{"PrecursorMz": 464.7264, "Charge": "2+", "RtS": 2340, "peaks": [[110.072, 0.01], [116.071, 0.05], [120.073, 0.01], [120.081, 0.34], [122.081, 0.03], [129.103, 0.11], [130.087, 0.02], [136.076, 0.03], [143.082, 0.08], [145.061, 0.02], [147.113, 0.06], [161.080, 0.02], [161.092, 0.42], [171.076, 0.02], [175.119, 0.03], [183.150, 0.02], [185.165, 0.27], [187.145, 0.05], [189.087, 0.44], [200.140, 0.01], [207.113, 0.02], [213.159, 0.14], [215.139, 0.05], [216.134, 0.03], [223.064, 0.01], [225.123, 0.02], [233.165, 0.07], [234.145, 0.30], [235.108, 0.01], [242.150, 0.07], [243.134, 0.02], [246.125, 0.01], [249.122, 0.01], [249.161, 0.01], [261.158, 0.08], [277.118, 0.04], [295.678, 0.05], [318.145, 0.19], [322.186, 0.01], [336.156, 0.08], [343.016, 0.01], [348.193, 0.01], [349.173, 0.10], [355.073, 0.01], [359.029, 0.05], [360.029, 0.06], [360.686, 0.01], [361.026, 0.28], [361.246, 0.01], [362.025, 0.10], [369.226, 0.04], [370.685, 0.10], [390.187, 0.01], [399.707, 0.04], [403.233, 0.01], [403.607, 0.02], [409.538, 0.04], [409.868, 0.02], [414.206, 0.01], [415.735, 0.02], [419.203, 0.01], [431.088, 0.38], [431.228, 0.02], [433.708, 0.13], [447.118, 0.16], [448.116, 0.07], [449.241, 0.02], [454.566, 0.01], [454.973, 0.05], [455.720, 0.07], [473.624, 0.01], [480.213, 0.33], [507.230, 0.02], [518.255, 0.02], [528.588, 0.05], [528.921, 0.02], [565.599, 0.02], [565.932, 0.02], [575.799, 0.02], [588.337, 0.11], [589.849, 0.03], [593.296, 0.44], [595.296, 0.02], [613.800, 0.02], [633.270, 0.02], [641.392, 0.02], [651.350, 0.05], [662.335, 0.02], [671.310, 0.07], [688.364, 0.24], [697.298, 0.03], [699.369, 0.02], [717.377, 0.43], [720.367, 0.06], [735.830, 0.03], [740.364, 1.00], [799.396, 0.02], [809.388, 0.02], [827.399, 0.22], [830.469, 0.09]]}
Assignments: 147.113 (y1 +K); 234.145 (y2 +S); 349.173 (y3 +D); 480.213 (y4 +M); 593.296 (y5 +L); 740.364 (y6 +F); 370.685 (y6++); 827.399 (y7 +S); 414.206 (y7++); 189.087 (b2 +TS); 336.156 (b3 +F); 449.241 (b4 +L); 129.103 (y1-H2O); 130.087 (y1-NH3); 216.134 (y2-H2O); 809.388 (y7-H2O); 171.076 (b2-H2O); 318.145 (b3-H2O); 431.228 (b4-H2O); 161.092 (a2); 455.720 (parent-H2O++); 207.113 (int. SF-CO); 233.165 (int. FL-CO); 235.108 (int. SF); 261.158 (int. FL); 348.193 (int. SFL); 507.230 (int. FLMD); 120.081 (imm. F)
Candidate peptides:
- TSFLMDSK 0.99
PTMs: none
Formula: C40H65N9O14S
Matched intensity: 53%
Protein's organism: Homo sapiens
Order not fixed by the main ion series: none

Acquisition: Species sampled: Homo sapiens. Enzymatic digestion was performed using trypsin. The experiment used HCD for fragmentation.